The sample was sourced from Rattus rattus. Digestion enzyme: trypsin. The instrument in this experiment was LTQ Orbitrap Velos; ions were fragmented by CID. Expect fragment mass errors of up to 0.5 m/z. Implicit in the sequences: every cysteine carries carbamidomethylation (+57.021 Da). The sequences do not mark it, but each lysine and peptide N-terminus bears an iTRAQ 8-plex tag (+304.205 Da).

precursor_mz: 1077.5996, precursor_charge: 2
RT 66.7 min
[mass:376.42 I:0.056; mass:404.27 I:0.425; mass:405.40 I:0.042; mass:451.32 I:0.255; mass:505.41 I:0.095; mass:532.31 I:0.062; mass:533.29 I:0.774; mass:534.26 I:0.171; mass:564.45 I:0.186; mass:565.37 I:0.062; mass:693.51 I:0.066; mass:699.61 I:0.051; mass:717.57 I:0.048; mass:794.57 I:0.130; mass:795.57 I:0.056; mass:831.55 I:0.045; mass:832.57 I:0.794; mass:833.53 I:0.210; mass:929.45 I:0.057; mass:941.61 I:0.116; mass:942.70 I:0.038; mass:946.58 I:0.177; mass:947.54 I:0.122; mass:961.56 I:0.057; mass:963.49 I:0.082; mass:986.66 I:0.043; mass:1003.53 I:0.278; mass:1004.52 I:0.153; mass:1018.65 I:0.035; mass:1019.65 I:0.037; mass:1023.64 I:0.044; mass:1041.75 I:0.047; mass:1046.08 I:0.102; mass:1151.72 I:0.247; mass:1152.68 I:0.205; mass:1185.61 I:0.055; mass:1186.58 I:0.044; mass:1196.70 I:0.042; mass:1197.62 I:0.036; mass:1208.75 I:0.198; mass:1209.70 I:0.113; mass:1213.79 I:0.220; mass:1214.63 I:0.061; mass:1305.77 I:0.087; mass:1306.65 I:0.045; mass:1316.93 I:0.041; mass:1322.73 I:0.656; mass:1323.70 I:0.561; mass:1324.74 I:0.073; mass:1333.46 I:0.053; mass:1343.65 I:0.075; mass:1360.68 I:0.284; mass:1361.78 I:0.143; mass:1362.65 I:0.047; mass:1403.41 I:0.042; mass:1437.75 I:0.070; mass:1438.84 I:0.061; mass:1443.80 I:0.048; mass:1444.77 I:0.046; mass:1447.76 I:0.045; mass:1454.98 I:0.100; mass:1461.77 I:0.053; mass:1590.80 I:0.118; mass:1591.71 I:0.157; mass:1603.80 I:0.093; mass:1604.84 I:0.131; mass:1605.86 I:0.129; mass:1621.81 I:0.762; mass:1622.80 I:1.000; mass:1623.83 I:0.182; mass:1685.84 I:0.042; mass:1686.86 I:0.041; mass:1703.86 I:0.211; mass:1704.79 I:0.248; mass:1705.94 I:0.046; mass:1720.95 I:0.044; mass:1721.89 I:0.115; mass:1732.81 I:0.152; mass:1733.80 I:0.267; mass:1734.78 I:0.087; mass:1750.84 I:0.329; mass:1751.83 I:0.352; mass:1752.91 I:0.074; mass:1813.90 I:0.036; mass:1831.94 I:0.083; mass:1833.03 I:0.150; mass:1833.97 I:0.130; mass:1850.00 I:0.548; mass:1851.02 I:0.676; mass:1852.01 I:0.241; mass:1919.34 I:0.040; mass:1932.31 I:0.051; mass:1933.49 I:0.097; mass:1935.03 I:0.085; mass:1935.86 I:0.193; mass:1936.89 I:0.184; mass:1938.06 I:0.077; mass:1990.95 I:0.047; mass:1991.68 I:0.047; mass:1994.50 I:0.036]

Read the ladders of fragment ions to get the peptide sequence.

Precursor m/z 1077.5996, charge 2+, neutral mass 2153.185 Da.

The y series is read from the C-terminus and starts from water plus a proton (19.018):
y1 451.32: +432.30 = K(+304.21)
y2 564.45: +113.13 = L/I
y3 693.51: +129.06 = E
y4 794.57: +101.06 = T
y5 941.61: +147.04 = F
y7 1151.72: +210.11 = maybe L/I + P; order not shown
y8 1208.75: +57.03 = G
y9 1322.73: +113.98 = N
y10 1437.75: +115.02 = D
y12 1621.81: +184.06 = maybe A + L/I, or P + S; order not shown
y13 1750.84: +129.03 = E
Mass difference, last y ion to MH+: 403.35 = V with the terminal +304.21

b ladder, starting at 1.007 for a proton, read from the N-terminus:
b1 404.27: +403.26 = V with the terminal +304.21
b2 533.29: +129.02 = E
b ion 832.57: +299.28 = maybe L/I + W; order not shown
b ion 946.58: +114.01 = N
b ion 1003.53: +56.95 = G
b ion 1360.68: +357.15 = a gap that this step does not resolve
b ion 1461.77: +101.09 = T
b ion 1590.80: +129.03 = E
b ion 1703.86: +113.06 = L/I
Between the last b ion and the whole peptide (MH+ - H2O): 432.32 = K(+304.21)

Partial sequence: VE{184.06}DNG{210.11}FTELK. L = Leu or Ile.

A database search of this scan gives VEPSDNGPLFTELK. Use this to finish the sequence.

Gap 184.06 -> PS (184.085)
Gap 210.11 -> PL (210.137)
Whole peptide: calculated 2153.183 Da, measured 2153.185.

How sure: confident
Peak annotations:
376.42 a1
404.27 b1
405.40 b1 iso1
451.32 y1
505.41 a2
533.29 b2
534.26 b2 iso1
564.45 y2
565.37 y2 iso1
693.51 y3
794.57 y4
795.57 y4 iso1
832.57 b5
833.53 b5 iso1
929.45 b6-NH3
941.61 y5
942.70 y5 iso1
946.58 b6
947.54 b6 iso1
1003.53 b7
1004.52 b7 iso1
1151.72 y7
1152.68 y7 iso1
1185.61 a9
1196.70 b9-NH3
1197.62 b9-NH3 iso1
1208.75 y8
1209.70 y8 iso1
1305.77 y9-NH3
1306.65 y9-NH3 iso1
1322.73 y9
1323.70 y9 iso1
1343.65 b10-NH3
1360.68 b10
1361.78 b10 iso1
1437.75 y10
1438.84 y10 iso1
1443.80 b11-H2O
1461.77 b11
1590.80 b12
1603.80 y12-H2O
1604.84 y12-NH3
1605.86 y12-NH3 iso1
1621.81 y12
1685.84 b13-H2O
1703.86 b13
1704.79 b13 iso1
1732.81 y13-H2O
1733.80 y13-NH3
1734.78 y13-NH3 iso1
1750.84 y13
1751.83 y13 iso1